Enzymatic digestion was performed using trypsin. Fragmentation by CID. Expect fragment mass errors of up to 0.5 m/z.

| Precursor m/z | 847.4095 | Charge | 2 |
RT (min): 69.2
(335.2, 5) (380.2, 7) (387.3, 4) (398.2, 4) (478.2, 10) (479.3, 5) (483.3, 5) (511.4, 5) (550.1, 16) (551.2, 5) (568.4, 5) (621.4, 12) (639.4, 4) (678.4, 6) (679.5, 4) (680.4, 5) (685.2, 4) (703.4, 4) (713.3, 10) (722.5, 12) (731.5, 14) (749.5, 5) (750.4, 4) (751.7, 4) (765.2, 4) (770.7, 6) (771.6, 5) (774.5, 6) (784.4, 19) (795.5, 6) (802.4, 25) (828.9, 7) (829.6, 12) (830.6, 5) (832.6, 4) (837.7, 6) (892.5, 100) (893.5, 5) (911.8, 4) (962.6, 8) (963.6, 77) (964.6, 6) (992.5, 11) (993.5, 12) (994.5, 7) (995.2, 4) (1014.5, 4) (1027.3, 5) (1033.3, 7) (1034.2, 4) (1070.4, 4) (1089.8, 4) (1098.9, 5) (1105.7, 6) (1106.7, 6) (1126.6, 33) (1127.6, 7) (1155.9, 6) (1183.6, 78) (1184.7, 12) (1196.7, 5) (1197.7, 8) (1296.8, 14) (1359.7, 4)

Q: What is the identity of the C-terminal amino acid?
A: Lysine, i.e. K.

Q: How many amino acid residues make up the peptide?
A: Peptide length = 15 residues.

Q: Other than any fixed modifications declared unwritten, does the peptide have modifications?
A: No modification to report.

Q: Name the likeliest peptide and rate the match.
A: YSFLGYAPDMTITSK (99%)

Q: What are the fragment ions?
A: 335.2: y3 +TSK; 680.4: y6 +MTI; 795.5: y7 +D; 892.5: y8 +P; 963.6: y9 +A; 1126.6: y10 +Y; 1183.6: y11 +G; 1296.8: y12 +L; 722.5: y13^2+ +F; 398.2: b3 +YSF; 511.4: b4 +L; 568.4: b5 +G; 731.5: b6 +Y; 802.4: b7 +A; 1014.5: b9 +PD; 1359.7: b12 +MTI; 380.2: b3-H2O; 713.3: b6-H2O; 784.4: b7-H2O; 483.3: a4; 703.4: a6; 774.5: a7; 893.5: y8 isotope; 964.6: y9 isotope; 1184.7: y11 isotope

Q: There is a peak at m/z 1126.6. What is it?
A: Peak m/z 1126.6 -> y10: the last 10 residues (YAPDMTITSK), charge 1+.